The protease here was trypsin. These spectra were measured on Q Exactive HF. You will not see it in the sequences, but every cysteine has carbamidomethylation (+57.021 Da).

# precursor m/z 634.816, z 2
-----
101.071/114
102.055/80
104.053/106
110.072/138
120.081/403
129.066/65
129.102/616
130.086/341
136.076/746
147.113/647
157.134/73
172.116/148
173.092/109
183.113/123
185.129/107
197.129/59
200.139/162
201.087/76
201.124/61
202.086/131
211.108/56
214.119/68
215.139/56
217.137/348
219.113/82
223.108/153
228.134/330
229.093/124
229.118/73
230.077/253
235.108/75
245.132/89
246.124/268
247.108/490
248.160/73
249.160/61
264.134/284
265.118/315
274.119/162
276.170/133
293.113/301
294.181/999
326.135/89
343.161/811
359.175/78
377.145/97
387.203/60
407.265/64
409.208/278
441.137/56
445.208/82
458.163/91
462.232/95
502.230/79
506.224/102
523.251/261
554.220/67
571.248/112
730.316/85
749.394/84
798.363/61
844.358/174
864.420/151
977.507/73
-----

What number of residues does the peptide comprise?
Residue count: 10.

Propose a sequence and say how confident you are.
QYLDNNNLFK
Reliability: 99%

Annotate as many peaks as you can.
| m/z | ion |
|---|---|
| 101.071 | a(1) |
| 120.081 | immonium F |
| 129.102 | y(1)-H2O |
| 130.086 | y(1)-NH3 |
| 136.076 | immonium Y |
| 147.113 | y(1) |
| 264.134 | a(2) |
| 274.119 | b(2)-H2O |
| 276.170 | y(2)-H2O |
| 294.181 | y(2) |
| 343.161 | internal LDN |
| 387.203 | b(3)-H2O |
| 407.265 | y(3) |
| 458.163 | internal DNNN |
| 502.230 | b(4)-H2O |
| 506.224 | internal YLDN |
| 730.316 | b(6)-H2O |
| 749.394 | y(6) |
| 844.358 | b(7)-H2O |
| 864.420 | y(7) |
| 977.507 | y(8) |

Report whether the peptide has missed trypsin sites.
There are none.

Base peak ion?
The peak at m/z 294.181 is assigned to y(2), which represents the last 2 residues (FK), charge 1+.

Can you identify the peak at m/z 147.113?
m/z 147.113 represents y(1), namely the last residue (K), charge 1+.